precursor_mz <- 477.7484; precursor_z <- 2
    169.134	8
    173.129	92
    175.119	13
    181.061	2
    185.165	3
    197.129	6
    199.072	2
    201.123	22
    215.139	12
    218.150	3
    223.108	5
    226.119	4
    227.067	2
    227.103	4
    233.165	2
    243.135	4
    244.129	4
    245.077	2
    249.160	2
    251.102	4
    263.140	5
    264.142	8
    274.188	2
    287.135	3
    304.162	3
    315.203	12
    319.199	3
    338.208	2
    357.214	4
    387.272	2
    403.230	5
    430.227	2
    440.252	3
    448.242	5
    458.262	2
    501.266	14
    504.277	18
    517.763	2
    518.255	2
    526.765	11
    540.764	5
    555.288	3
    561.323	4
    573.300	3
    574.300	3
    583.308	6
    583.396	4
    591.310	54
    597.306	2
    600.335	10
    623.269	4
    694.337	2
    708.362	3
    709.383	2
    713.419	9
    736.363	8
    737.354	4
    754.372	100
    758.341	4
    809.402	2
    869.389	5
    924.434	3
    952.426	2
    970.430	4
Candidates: {"SLYSTVER": "99%"}
Theoretical neutral mass: 953.4818 Da; Mass error: +0.5 ppm; Explained intensity: 60%; Bond coverage: 6 of 7; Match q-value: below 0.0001; From protein: NADH dehydrogenase I chain L (nuoL1, O67340)
Peak annotations:
    169.134	8 unknown
    173.129	92 a2
    175.119	13 y1
    181.061	2 unknown
    185.165	3 unknown
    197.129	6 unknown
    199.072	2 unknown
    201.123	22 b2
    215.139	12 unknown
    218.150	3 unknown
    223.108	5 internal YS-CO
    226.119	4 unknown
    227.067	2 unknown
    227.103	4 unknown
    233.165	2 unknown
    243.135	4 unknown
    244.129	4 y4-NH3 2+
    245.077	2 unknown
    249.160	2 unknown
    251.102	4 internal YS
    263.140	5 unknown
    264.142	8 unknown
    274.188	2 unknown
    287.135	3 y2-NH3
    304.162	3 y2
    315.203	12 unknown
    319.199	3 unknown
    338.208	2 unknown
    357.214	4 unknown
    387.272	2 unknown
    403.230	5 y3
    430.227	2 unknown
    440.252	3 unknown
    448.242	5 unknown
    458.262	2 unknown
    501.266	14 unknown
    504.277	18 y4
    517.763	2 unknown
    518.255	2 unknown
    526.765	11 unknown
    540.764	5 unknown
    555.288	3 unknown
    561.323	4 unknown
    573.300	3 y5-H2O
    574.300	3 unknown
    583.308	6 unknown
    583.396	4 unknown
    591.310	54 y5
    597.306	2 unknown
    600.335	10 unknown
    623.269	4 unknown
    694.337	2 unknown
    708.362	3 unknown
    709.383	2 unknown
    713.419	9 unknown
    736.363	8 y6-H2O
    737.354	4 unknown
    754.372	100 y6
    758.341	4 unknown
    809.402	2 unknown
    869.389	5 unknown
    924.434	3 unknown
    952.426	2 unknown
    970.430	4 unknown
Another precursor seems to contribute: EILVGEPAK/2 at m/z 478.28, with 218.15 y2; 243.14 b2; 315.20 y3; 501.27 y5; 600.34 y6; 713.42 y7

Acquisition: The sample was prepared from Aquifex aeolicus. The peptides result from digestion with trypsin. Instrument: Q Exactive, HCD.